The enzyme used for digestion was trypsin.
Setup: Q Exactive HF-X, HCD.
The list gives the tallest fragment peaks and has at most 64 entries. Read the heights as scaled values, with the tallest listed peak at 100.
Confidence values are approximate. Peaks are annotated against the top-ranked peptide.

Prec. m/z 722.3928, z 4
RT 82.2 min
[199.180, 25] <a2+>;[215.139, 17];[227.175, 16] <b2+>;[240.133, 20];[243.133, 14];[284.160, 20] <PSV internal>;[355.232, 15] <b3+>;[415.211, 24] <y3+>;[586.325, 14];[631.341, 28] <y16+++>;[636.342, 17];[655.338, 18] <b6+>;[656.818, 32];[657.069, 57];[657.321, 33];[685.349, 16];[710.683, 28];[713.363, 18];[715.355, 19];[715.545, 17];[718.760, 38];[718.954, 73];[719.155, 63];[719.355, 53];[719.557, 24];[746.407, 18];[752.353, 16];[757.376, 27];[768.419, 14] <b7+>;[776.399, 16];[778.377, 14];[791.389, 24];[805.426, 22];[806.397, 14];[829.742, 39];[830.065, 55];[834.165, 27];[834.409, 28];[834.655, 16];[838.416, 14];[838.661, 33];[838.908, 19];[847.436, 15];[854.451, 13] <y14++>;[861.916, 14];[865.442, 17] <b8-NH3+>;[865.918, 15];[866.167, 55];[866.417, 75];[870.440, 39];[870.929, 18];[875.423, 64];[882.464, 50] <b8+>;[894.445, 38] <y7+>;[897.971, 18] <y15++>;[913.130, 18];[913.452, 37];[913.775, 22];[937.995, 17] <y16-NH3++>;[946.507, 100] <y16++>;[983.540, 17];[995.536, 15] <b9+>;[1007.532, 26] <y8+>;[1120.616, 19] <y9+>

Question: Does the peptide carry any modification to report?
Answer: No, nothing to report.

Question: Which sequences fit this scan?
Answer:
* LLQDQGLNIPSVVNFQIISTYKHMK, very high